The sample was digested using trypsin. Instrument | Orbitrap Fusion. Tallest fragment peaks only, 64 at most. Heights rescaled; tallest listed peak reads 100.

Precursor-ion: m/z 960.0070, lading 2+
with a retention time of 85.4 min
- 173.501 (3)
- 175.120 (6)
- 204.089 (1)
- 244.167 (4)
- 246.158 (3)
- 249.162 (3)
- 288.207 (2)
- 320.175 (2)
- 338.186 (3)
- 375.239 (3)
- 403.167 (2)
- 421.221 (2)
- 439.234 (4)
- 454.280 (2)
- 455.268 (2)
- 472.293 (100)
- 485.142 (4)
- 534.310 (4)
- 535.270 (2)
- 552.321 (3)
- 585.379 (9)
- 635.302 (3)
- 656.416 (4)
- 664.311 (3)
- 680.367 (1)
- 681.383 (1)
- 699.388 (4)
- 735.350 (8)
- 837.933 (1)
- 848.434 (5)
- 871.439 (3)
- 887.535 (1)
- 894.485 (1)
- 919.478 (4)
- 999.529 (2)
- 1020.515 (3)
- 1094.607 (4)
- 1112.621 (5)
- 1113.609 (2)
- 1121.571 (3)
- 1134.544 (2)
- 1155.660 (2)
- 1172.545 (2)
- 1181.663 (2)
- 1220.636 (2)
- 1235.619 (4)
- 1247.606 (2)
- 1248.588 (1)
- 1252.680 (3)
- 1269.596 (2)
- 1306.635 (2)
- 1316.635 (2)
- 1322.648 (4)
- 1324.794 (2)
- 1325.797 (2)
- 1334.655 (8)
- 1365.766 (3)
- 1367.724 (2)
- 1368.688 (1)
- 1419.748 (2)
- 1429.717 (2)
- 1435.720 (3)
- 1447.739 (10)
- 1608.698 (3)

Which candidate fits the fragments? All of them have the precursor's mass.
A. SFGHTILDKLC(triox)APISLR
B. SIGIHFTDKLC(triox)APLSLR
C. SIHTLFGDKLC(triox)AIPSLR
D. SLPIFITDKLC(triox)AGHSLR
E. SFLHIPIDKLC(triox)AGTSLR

Best fit: C
Matched b and y fragment ions: 9 for A, 9 for B, 17 for C, 4 for D and 3 for E.

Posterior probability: 0.90
Fragment ions:
175.120: y1
288.207: y2
320.175: b3-H2O
338.186: b3
375.239: y3
421.221: b4-H2O
439.234: b4
454.280: y4-H2O
455.268: y4-NH3
472.293: y4
534.310: b5-H2O
552.321: b5
585.379: y5
656.416: y6
681.383: b6-H2O
699.388: b6
871.439: b8
999.529: b9
1094.607: b10-H2O
1112.621: b10
1220.636: y11
1316.635: b12-H2O
1334.655: b12
1367.724: y12
1419.748: a13
1429.717: b13-H2O
1447.739: b13